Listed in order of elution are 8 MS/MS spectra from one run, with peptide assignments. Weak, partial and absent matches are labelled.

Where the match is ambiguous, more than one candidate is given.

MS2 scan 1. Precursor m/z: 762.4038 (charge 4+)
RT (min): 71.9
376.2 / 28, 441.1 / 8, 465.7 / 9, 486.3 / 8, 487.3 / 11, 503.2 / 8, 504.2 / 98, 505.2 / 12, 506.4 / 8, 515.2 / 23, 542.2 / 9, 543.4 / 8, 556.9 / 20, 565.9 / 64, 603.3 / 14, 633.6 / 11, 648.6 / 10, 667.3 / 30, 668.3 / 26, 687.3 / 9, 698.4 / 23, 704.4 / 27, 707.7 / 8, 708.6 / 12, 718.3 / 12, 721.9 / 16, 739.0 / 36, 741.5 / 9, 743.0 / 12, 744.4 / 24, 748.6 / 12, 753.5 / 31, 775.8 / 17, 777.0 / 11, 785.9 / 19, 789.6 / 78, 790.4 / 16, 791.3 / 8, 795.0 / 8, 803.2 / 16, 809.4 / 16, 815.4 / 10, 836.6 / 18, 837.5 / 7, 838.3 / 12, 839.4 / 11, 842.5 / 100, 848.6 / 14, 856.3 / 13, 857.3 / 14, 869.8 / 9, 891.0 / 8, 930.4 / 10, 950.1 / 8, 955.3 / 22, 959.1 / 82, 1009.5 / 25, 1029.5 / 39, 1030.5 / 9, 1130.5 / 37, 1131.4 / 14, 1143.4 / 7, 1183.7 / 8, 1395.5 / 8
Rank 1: [TMT6plex]-DSTQTPAVTPQSQPATTDSTVTVQK[TMT6plex], good
Mods: a TMT 6/10/11-plex tag on the N-terminus and a TMT 6/10/11-plex tag on K25
Intensity explained: 48%
Fragment ions:
376.2 y(1)
504.2 y(2)
603.3 y(3)
704.4 y(4)
739.0 y(12)^2
803.2 y(13)^2
959.1 y(16)^2
1009.5 y(17)^2
1143.4 y(20)^2
930.4 b(7)
1029.5 b(8)
1130.5 b(9)
565.9 b(9)^2
721.9 b(12)^2
785.9 b(13)^2
869.8 b(15)^2
486.3 y(2)-18
487.3 y(2)-17
950.1 y(16)-18^2
744.4 b(5)-18
515.2 b(3)-18 or b(8)^2
1030.5 b(8)+i
1131.4 b(9)+i

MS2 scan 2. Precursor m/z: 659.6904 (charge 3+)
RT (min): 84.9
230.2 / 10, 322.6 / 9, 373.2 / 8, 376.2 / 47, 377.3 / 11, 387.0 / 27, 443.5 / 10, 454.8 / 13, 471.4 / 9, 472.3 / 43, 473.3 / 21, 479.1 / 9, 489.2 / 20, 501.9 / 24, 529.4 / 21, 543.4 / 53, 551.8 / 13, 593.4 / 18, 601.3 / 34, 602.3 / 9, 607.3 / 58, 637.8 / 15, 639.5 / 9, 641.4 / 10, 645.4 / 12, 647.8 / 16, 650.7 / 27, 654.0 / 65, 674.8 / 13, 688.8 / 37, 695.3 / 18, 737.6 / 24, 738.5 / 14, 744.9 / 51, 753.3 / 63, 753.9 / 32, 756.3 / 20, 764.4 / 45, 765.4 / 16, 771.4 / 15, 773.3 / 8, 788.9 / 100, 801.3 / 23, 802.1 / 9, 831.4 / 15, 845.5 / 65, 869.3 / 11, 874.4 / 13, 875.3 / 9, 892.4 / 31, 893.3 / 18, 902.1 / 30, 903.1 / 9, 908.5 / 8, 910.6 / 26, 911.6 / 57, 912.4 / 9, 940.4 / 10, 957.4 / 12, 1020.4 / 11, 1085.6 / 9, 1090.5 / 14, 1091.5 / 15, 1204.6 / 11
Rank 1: [TMT6plex]-EREELAQQYEAILR, firm
Mods: a TMT 6/10/11-plex tag on the N-terminus
Intensity explained: 52%
Fragment ions:
472.3 y(4)
601.3 y(5)
764.4 y(6)
892.4 y(7)
1020.4 y(8)
1091.5 y(9)
1204.6 y(10)
322.6 b(3)^2
773.3 b(4)
957.4 b(6)
479.1 b(6)^2
1085.6 b(7)
543.4 b(7)^2
607.3 b(8)^2
688.8 b(9)^2
753.3 b(10)^2
788.9 b(11)^2
845.5 b(12)^2
902.1 b(13)^2
756.3 b(4)-17
940.4 b(6)-17
654.0 prec-18^3
602.3 y(5)+i
765.4 y(6)+i
893.3 y(7)+i

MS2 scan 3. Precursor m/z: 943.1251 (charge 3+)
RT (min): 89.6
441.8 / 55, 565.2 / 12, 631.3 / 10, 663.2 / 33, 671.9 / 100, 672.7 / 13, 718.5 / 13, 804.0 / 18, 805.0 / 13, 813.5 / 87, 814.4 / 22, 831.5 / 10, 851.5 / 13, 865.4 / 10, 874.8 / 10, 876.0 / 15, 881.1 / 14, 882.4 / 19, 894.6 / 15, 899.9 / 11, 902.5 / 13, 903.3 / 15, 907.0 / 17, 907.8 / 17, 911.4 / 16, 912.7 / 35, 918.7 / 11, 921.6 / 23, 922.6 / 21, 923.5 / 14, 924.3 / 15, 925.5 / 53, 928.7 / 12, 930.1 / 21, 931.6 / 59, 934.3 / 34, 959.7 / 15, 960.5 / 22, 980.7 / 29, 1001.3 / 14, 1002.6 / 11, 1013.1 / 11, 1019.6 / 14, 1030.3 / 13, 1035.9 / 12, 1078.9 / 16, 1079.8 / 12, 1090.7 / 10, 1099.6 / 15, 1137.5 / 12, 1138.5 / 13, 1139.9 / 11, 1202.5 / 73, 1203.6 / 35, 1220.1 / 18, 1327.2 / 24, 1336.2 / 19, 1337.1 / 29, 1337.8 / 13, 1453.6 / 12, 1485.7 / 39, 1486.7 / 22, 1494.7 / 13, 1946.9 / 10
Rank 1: [TMT6plex]-C[Carbamidomethyl]GALSLELEPADC[Carbamidomethyl]GQDTAGAPPGRR, good
Mods: a TMT 6/10/11-plex tag on the N-terminus, carbamidomethylation on C1 and carbamidomethylation on C13
Intensity explained: 46%
Fragment ions:
882.4 y(9)
441.8 y(9)^2
671.9 y(13)^2
934.3 y(18)^2
631.3 b(4)
718.5 b(5)
831.5 b(6)
960.5 b(7)
1202.5 b(9)
1485.7 b(12)
1327.2 b(24)^2
565.2 y(5)-17
865.4 y(9)-17
925.5 y(18)-18^2
907.0 b(15)-18^2
1078.9 b(19)-18^2
813.5 y(16)^2 or y(24)^3
1203.6 b(9)+i
1486.7 b(12)+i

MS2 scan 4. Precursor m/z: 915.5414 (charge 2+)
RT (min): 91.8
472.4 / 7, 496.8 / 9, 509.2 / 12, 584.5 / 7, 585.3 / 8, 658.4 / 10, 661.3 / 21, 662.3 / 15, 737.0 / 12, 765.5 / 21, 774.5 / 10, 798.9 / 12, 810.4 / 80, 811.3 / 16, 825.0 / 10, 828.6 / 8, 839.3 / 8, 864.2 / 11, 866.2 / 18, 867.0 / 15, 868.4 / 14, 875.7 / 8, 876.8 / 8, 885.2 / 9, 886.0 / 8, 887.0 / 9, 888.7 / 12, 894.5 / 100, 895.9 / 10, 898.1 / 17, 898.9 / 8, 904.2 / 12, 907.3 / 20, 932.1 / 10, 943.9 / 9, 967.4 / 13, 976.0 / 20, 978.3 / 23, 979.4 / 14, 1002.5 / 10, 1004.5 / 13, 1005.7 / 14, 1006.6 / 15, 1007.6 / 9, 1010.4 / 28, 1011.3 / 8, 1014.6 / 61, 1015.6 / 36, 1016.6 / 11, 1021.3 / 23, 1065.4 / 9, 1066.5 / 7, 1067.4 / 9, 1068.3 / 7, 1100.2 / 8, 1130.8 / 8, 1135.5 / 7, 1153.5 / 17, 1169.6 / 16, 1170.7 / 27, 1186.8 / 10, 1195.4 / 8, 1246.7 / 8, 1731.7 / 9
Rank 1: [TMT6plex]-EILLQVEDERK[TMT6plex], tentative
Fragment ions:
661.3 y(3)
1004.5 y(6)
472.4 b(2)
585.3 b(3)
1169.6 b(8)

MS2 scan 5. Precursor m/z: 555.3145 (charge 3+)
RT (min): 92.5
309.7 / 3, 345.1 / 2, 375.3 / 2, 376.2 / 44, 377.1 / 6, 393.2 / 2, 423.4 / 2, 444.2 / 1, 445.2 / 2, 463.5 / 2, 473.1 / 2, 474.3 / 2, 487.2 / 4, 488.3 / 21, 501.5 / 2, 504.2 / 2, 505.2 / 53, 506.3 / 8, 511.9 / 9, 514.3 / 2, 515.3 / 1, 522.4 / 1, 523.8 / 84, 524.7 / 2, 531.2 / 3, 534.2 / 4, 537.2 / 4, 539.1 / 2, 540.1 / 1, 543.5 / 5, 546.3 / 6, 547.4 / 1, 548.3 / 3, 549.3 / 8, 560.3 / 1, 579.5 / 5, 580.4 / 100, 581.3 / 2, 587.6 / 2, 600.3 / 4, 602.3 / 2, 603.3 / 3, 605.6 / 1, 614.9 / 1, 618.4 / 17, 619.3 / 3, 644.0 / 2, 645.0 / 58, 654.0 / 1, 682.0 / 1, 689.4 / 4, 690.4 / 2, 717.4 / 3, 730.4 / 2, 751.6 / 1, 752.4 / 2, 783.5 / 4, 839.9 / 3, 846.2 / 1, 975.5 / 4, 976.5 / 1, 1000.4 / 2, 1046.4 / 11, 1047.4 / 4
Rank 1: [TMT6plex]-YPINEEALEK[TMT6plex], firm
Mods: a TMT 6/10/11-plex tag on the N-terminus and a TMT 6/10/11-plex tag on K10
Intensity explained: 80%
Fragment ions:
376.2 y(1)
505.2 y(2)
618.4 y(3)
309.7 y(3)^2
689.4 y(4)
531.2 y(7)^2
603.3 b(3)
717.4 b(4)
975.5 b(6)
1046.4 b(7)
523.8 b(7)^2
580.4 b(8)^2
645.0 b(9)^2
487.2 y(2)-18
600.3 y(3)-18
488.3 b(6)^2 or y(2)-17
377.1 y(1)+i
506.3 y(2)+i
619.3 y(3)+i
690.4 y(4)+i
976.5 b(6)+i
1047.4 b(7)+i

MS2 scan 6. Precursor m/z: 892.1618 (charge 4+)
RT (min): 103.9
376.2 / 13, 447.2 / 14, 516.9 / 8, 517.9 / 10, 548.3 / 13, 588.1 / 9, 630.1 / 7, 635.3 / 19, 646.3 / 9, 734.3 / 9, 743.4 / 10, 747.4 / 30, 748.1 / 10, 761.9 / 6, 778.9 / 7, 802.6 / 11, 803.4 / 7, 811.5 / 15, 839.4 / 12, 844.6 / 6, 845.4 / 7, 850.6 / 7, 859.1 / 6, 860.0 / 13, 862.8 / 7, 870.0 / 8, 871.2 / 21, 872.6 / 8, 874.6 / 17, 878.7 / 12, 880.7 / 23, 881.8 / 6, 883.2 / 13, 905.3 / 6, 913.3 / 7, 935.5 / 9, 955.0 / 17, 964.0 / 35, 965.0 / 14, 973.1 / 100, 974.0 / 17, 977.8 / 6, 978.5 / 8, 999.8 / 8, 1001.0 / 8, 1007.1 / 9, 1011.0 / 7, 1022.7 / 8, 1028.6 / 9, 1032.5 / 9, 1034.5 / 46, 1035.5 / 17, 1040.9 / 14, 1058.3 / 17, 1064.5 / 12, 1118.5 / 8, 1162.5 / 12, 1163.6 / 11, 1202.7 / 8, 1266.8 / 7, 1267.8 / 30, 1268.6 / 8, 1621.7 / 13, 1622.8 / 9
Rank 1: [TMT6plex]-VYELSNVQEDSQPMC[Carbamidomethyl]YSNC[Carbamidomethyl]PDGQSTAK[TMT6plex], good
Mods: a TMT 6/10/11-plex tag on the N-terminus, carbamidomethylation on C15, carbamidomethylation on C19 and a TMT 6/10/11-plex tag on K27
Intensity explained: 55%
Fragment ions:
376.2 y(1)
447.2 y(2)
548.3 y(3)
635.3 y(4)
1032.5 y(8)
516.9 y(8)^2
778.9 y(12)^2
859.1 y(13)^2
973.1 y(15)^2
1202.7 y(19)^2
1266.8 y(20)^2
734.3 b(4)
1034.5 b(7)
517.9 b(7)^2
1162.5 b(8)
646.3 b(9)^2
747.4 b(11)^2
1621.7 b(12)
811.5 b(12)^2
860.0 b(13)^2
1267.8 b(19)^2
964.0 y(15)-18^2
935.5 y(7) or b(6)
1035.5 b(7)+i
1163.6 b(8)+i
1622.8 b(12)+i

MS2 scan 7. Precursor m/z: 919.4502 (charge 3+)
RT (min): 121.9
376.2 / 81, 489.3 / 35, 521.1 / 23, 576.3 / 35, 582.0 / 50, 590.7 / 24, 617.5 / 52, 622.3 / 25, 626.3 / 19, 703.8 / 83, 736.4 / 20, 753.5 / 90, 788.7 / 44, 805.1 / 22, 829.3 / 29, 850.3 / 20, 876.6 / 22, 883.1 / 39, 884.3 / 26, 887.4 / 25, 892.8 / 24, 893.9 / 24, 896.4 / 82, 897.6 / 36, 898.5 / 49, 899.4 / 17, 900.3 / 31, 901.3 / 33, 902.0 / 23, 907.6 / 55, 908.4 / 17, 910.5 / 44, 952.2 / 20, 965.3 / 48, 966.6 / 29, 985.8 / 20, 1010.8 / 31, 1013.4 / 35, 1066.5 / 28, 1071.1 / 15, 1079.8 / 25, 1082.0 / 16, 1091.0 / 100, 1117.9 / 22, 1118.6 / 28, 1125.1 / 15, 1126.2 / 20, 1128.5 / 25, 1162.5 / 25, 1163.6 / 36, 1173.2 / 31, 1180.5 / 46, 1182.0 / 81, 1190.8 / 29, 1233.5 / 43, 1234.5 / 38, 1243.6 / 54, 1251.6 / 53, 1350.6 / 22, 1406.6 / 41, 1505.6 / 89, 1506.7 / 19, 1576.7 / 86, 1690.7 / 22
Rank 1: [TMT6plex]-EDLGGQALDDYVANTDNC[Carbamidomethyl]SLK[TMT6plex], firm
Mods: a TMT 6/10/11-plex tag on the N-terminus, carbamidomethylation on C18 and a TMT 6/10/11-plex tag on K21
Intensity explained: 61%
Fragment ions:
376.2 y(1)
489.3 y(2)
576.3 y(3)
736.4 y(4)
850.3 y(5)
965.3 y(6)
1066.5 y(7)
1180.5 y(8)
590.7 y(8)^2
1251.6 y(9)
1350.6 y(10)
829.3 b(6)
900.3 b(7)
1013.4 b(8)
1128.5 b(9)
1243.6 b(10)
622.3 b(10)^2
1406.6 b(11)
703.8 b(11)^2
1505.6 b(12)
753.5 b(12)^2
1576.7 b(13)
788.7 b(13)^2
1690.7 b(14)
896.4 b(15)^2
1010.8 b(17)^2
1091.0 b(18)^2
1162.5 y(8)-18
887.4 b(15)-18^2
1082.0 b(18)-18^2
1182.0 b(20)-18^2
626.3 y(9)^2 or b(4)-18
1506.7 b(12)+i

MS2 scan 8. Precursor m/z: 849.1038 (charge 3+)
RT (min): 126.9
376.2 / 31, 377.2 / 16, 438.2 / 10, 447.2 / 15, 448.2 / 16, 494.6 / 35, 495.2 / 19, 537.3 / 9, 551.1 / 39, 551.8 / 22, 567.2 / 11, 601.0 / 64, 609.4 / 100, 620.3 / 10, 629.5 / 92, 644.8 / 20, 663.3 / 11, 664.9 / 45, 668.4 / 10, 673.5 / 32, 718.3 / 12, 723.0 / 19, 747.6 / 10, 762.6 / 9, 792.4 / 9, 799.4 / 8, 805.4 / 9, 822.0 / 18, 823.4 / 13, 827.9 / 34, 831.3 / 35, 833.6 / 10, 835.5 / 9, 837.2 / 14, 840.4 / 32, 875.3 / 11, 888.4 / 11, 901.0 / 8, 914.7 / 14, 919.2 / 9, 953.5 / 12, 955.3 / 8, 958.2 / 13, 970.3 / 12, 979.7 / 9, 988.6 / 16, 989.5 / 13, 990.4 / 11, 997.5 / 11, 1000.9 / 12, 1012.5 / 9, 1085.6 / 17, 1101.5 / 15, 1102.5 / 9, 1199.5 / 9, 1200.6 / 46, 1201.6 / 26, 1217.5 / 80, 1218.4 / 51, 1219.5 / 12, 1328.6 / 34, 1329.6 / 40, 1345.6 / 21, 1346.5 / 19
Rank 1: [TMT6plex]-DSNTDILLVGAPM[Oxidation]YM[Oxidation]GTEK[TMT6plex], firm
Mods: a TMT 6/10/11-plex tag on the N-terminus, oxidation on M13, oxidation on M15 and a TMT 6/10/11-plex tag on K19
Intensity explained: 57%
Fragment ions:
376.2 y(1)
663.3 y(4)
1217.5 y(8)
609.4 y(8)^2
644.8 y(9)^2
1345.6 y(10)
673.5 y(10)^2
723.0 y(11)^2
1000.9 y(16)^2
875.3 b(6)
988.6 b(7)
1101.5 b(8)
1200.6 b(9)
601.0 b(9)^2
629.5 b(10)^2
1328.6 b(11)
664.9 b(11)^2
1085.6 b(18)^2
792.4 y(5)-18
1199.5 y(8)-18
620.3 b(10)-18^2
1102.5 b(8)+i
1201.6 b(9)+i
1218.4 y(8)+i
1346.5 y(10)+i

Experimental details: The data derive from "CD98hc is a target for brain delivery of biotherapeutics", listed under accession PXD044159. The biological material was derived from Homo sapiens. Digestion enzyme: trypsin. The instrument was Orbitrap Fusion, and the fragmentation method was CID. Expect fragment mass errors of up to 0.5 m/z.